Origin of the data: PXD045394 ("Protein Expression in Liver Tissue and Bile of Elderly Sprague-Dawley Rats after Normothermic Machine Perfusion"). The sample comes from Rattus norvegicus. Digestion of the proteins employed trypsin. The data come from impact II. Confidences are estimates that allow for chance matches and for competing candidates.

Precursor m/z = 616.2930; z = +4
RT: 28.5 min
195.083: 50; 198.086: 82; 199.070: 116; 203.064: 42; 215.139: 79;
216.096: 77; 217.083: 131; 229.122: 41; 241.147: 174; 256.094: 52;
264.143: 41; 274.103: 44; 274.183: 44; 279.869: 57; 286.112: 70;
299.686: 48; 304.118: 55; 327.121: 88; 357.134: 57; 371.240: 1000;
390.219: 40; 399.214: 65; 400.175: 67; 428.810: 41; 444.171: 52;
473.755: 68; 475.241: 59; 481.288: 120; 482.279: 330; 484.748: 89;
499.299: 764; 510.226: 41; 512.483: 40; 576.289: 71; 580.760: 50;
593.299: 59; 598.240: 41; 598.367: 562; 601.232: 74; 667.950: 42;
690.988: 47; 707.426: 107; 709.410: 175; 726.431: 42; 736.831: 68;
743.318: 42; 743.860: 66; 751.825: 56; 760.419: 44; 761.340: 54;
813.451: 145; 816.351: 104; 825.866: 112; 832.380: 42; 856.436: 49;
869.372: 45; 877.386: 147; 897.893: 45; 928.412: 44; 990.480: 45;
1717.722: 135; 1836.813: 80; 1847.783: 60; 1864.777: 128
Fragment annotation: int(SQ-H2O) 198.086, int(DT-H2O) 199.070, int(SD) 203.064, int(TL) 215.139, int(SQ) 216.096, int(DT) 217.083, b3-H2O 256.094, b3 274.103, y2 274.183, y5^2+ 299.686, b4-H2O 357.134, y3 371.240, b5-H2O 444.171, y4-H2O 481.288, y4-NH3 482.279, y4 499.299, y5 598.367, y6-NH3 709.410, y6 726.431, b15-H2O^2+ 751.825, y7 813.451, b16-H2O^2+ 816.351, b9 928.412, b18-NH3 1847.783, b18 1864.777
Interpretation: ASDTSDTLHHPSPSSESQVQPVR
Match probability: 0.90
Mods: none | Theoretical neutral mass: 2461.1470 Da | Precursor mass error: -1.6 ppm | Explained intensity: 63% | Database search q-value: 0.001 | Source protein: Guanidino acid hydrolase, mitochondrial (Agmat, Q0D2L3) | Protein positions: 34-56 | Residues whose order the peaks leave open: A1-D3, T4-H9, H10-E16, V22-R23